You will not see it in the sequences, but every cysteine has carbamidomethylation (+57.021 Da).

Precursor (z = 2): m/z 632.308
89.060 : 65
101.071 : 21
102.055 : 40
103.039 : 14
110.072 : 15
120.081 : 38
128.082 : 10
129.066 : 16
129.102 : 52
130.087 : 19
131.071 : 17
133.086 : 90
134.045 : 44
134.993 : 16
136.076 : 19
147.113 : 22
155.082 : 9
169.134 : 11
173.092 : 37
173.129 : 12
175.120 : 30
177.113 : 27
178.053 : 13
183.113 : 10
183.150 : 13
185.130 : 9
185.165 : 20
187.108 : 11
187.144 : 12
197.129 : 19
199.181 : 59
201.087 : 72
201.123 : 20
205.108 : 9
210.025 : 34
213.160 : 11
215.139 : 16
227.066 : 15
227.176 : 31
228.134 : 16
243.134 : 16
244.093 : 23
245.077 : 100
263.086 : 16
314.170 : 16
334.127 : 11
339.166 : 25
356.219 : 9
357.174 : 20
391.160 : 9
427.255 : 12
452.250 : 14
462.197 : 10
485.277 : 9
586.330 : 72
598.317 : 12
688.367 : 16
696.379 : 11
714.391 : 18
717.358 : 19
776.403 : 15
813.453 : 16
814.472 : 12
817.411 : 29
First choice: LIEAFNEIAED, high
PTMs: none; Elemental formula: C56H86N12O21; Calculated monoisotopic mass: 1262.6030 Da; Share of listed intensity explained: 32%; Bonds covered: 8 of 10; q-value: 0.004; Observed mass: 1262.601 Da; Peptide ends: one end was not made by the enzyme; Order taken from the database: F5-N6
Labelled peaks:
89.060 : 65 none
101.071 : 21 none
102.055 : 40 E immonium
103.039 : 14 none
110.072 : 15 none
120.081 : 38 F immonium
128.082 : 10 none
129.066 : 16 none
129.102 : 52 none
130.087 : 19 none
131.071 : 17 none
133.086 : 90 none
134.045 : 44 y1
134.993 : 16 none
136.076 : 19 none
147.113 : 22 none
155.082 : 9 none
169.134 : 11 none
173.092 : 37 none
173.129 : 12 none
175.120 : 30 none
177.113 : 27 none
178.053 : 13 none
183.113 : 10 none
183.150 : 13 none
185.130 : 9 none
185.165 : 20 none
187.108 : 11 none
187.144 : 12 none
197.129 : 19 none
199.181 : 59 a2
201.087 : 72 none
201.123 : 20 none
205.108 : 9 none
210.025 : 34 none
213.160 : 11 none
215.139 : 16 none
227.066 : 15 none
227.176 : 31 b2
228.134 : 16 none
243.134 : 16 none
244.093 : 23 none
245.077 : 100 y2-H2O
263.086 : 16 y2
314.170 : 16 int IEA
334.127 : 11 y3
339.166 : 25 int NEI-H2O
356.219 : 9 b3
357.174 : 20 int NEI
391.160 : 9 int FNE
427.255 : 12 b4
452.250 : 14 none
462.197 : 10 int EAFN
485.277 : 9 none
586.330 : 72 none
598.317 : 12 none
688.367 : 16 b6
696.379 : 11 none
714.391 : 18 none
717.358 : 19 none
776.403 : 15 none
813.453 : 16 none
814.472 : 12 none
817.411 : 29 b7

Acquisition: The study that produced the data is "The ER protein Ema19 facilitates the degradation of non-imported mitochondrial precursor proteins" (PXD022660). Species listed for the study: Chlamydomonas reinhardtii and Saccharomyces cerevisiae. The sample: material: cell lysate; medium: full medium with 2% glucose; extract: GFP-Trap co-immunoprecipitation, on-bead tryptic digest. Protein digestion was performed with trypsin. Instrument for these spectra: Q Exactive HF. Fragment peaks have been charge-reduced to 1+ wherever their charge could be determined.